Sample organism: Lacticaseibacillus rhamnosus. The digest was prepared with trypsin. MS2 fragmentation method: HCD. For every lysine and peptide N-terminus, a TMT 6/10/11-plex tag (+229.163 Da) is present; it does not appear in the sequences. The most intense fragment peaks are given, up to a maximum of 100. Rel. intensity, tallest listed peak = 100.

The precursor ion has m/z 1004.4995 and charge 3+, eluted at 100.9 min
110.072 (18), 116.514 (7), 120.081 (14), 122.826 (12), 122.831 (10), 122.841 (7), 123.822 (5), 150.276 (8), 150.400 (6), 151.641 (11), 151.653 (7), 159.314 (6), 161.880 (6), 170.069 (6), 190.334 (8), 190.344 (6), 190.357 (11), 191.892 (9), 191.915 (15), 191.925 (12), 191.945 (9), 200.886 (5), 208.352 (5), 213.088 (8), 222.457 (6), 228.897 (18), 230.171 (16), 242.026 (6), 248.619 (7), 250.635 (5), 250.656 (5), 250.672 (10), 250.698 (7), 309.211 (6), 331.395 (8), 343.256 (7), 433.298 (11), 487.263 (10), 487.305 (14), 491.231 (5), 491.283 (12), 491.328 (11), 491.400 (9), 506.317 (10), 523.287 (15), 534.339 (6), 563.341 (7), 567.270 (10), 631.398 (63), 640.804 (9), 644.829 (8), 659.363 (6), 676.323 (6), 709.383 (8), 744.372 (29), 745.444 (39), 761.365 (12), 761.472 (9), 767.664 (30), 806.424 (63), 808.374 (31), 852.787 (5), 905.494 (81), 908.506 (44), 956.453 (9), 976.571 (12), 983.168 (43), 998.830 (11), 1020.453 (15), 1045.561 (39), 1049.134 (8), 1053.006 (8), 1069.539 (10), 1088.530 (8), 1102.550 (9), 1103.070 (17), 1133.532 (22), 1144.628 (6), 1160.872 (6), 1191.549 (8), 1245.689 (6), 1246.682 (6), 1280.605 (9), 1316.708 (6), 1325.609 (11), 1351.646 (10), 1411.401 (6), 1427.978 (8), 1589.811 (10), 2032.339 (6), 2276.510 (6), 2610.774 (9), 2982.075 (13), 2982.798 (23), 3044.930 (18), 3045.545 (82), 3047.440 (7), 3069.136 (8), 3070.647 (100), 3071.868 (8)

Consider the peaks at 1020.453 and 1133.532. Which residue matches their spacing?
Here the gap is 113.079, a match for leucine or isoleucine (L/I) with its residue mass of 113.084.

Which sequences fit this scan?
  M[Oxidation]QTSDPDIFAAGDTATVHYNPTGK 99%

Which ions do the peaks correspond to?
| m/z | ion |
|---|---|
| 110.072 | imm H |
| 120.081 | imm F |
| 230.171 | cleaved tag |
| 433.298 | y2 |
| 487.263 | b2-H2O |
| 523.287 | y7 2+ |
| 534.339 | y3 |
| 631.398 | y4 |
| 676.323 | b4-NH3 |
| 709.383 | y11 2+ |
| 744.372 | b5-CH4SO |
| 745.444 | y5 |
| 808.374 | b5 |
| 908.506 | y6 |
| 956.453 | b7-CH4SO |
| 983.168 | p-CH4SO 3+ |
| 998.830 | p-NH3 3+ |
| 1020.453 | b7 |
| 1045.561 | y7 |
| 1069.539 | b8-CH4SO |
| 1102.550 | y19 2+ |
| 1133.532 | b8 |
| 1144.628 | y8 |
| 1245.689 | y9 |
| 1246.682 | y9 M+1 |
| 1280.605 | b9 |
| 1316.708 | y10 |
| 1351.646 | b10 |
| 1589.811 | y13 |

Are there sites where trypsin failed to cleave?
Count: 0.

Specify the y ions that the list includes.
y2, y3, y4, y5, y6, y7, y8, y9, y10, y11, y13 and y19.

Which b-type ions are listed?
b5, b7, b8, b9 and b10.

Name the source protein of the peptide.
FAD-dependent oxidoreductase (BWR10_01560, A0AAX0K576), residues 267 to 290 (shared; other genes: 2).